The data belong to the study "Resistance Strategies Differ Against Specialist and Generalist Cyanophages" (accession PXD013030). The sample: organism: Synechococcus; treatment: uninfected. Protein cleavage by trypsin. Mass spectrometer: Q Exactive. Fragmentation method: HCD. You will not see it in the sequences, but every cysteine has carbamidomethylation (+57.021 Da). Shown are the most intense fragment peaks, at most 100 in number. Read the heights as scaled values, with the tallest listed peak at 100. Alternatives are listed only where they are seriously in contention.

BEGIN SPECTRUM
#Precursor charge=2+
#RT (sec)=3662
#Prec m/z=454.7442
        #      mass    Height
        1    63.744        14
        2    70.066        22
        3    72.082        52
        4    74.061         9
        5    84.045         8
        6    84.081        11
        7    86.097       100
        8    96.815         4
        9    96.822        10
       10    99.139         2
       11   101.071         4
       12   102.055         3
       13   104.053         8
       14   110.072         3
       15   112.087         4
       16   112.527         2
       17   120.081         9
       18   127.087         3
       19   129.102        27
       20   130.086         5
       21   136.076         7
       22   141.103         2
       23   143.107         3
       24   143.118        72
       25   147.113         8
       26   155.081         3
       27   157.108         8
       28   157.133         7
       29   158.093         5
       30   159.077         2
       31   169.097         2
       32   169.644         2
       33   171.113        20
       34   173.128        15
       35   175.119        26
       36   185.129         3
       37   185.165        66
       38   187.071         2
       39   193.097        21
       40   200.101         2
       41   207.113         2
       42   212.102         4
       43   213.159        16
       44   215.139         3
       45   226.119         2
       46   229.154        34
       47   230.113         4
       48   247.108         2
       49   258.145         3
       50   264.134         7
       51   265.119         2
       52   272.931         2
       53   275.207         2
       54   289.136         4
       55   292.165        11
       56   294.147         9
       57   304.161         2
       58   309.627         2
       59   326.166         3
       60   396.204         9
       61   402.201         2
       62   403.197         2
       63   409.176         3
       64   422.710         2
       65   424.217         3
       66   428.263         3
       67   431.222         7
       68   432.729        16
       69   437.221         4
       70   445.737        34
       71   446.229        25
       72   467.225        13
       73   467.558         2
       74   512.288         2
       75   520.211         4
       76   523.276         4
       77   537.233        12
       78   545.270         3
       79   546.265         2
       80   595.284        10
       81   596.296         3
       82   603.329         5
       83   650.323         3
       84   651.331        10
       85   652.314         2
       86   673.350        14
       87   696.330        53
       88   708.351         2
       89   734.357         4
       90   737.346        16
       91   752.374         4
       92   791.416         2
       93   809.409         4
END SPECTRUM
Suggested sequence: VLTQYER
Certainty: 99%
Elemental formula: C40H65N11O13
Calculated mass: 907.4763 Da
Explained intensity: 48%
Bonds covered: 6 of 6
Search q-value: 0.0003
Precursor neutral mass: 907.474 Da
Order taken from the database: none
Peak labels: y(1) 175.119, y(2) 304.161, y(3) 467.225, y(4) 595.284, y(5) 696.330, y(6) 809.409, b(2) 213.159, y(1)-H2O 157.108, y(1)-NH3 158.093, y(4)-H2O(2+) 289.136, y(6)-H2O(2+) 396.204, a(2) 185.165, p-H2O(2+) 445.737, p-NH3(2+) 446.229, internal-TQ-H2O 212.102, internal-LT 215.139, internal-TQ 230.113, Imm-V 72.082, Imm-T 74.061, Imm-E-H2O 84.045, Imm-L/I 86.097, Imm-Q 101.071, Imm-E 102.055, Imm-R-NH3 112.087, Imm-Y 136.076